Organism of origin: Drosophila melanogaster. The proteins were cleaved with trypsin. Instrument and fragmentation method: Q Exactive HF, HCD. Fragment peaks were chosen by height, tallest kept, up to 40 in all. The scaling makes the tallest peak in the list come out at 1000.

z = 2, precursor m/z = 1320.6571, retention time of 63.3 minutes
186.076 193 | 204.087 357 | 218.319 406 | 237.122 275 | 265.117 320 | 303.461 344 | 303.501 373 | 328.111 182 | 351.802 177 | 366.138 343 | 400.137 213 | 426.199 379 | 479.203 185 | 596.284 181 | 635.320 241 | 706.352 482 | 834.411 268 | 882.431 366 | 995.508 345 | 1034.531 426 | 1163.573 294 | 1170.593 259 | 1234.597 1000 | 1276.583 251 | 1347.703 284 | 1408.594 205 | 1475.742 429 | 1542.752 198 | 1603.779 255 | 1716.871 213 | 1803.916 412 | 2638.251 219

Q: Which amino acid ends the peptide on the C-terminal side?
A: K, lysine.

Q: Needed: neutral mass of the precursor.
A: Multiplying (m/z − 1.00728) by 2 gives a neutral mass of 2639.300 Da.

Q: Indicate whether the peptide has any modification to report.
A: Yes, it bears oxidation on M20.

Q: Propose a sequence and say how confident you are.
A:
  TYFPVNDSLQQIAESLQANM[Oxidation]QVK [99%]

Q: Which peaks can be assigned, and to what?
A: y5 = 635.320; y6 = 706.352; y7 = 834.411; y9 = 1034.531; y10 = 1163.573; y11 = 1234.597; y12 = 1347.703; y13 = 1475.742; y14 = 1603.779; y15 = 1716.871; y16 = 1803.916; b2 = 265.117; b11-NH3 = 1276.583; a2 = 237.122; internal PVND = 426.199

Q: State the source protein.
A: Uncharacterized protein, isoform G (Dmel\CG12065, A0A6H2EDG9), residues 531 to 553.